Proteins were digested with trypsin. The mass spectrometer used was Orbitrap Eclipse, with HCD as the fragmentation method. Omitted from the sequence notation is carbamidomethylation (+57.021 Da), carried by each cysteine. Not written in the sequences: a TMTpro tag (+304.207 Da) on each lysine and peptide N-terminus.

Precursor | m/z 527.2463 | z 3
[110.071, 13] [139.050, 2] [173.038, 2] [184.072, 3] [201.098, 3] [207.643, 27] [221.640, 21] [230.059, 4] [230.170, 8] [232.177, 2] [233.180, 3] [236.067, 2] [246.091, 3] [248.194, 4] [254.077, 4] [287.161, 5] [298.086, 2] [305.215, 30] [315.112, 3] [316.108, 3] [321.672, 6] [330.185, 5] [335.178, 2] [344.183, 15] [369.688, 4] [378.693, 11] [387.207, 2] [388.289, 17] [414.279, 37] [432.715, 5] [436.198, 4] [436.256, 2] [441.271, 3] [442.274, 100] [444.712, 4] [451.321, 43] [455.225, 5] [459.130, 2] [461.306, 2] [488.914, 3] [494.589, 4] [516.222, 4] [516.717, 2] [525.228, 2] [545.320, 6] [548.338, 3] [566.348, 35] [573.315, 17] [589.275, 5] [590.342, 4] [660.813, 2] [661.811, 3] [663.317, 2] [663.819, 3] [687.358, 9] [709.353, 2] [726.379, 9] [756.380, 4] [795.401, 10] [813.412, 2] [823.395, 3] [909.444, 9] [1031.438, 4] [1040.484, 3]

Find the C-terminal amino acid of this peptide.
Lysine (K).

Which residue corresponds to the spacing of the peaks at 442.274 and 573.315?
The spacing comes out at 131.041. That corresponds to methionine (M), residue mass 131.040.

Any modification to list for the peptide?
Affirmative: phosphorylation on S4.

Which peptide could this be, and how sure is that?
HMNS[Phospho]CDK
Assignment confidence: 0.99
Next best: nothing close

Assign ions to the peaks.
451.321 y1, 566.348 y2, 726.379 y3, 442.274 b1, 221.640 b1++, 573.315 b2, 287.161 b2++, 687.358 b3, 344.183 b3++, 548.338 y2-H2O, 709.353 y3-NH3, 795.401 y4-H3PO4, 909.444 y5-H3PO4, 455.225 y5-H3PO4++, 1040.484 y6-H3PO4, 335.178 b3-H2O++, 756.380 b4-H3PO4, 378.693 b4-H3PO4++, 1031.438 b6-H3PO4, 516.222 b6-H3PO4++, 414.279 a1, 545.320 a2, 494.589 parent-H3PO4+++, 246.091 int MN, 110.071 imm(H), 305.215 cleaved tag

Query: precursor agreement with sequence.
Compared with the calculated m/z (527.2466), the error amounts to -0.6 ppm.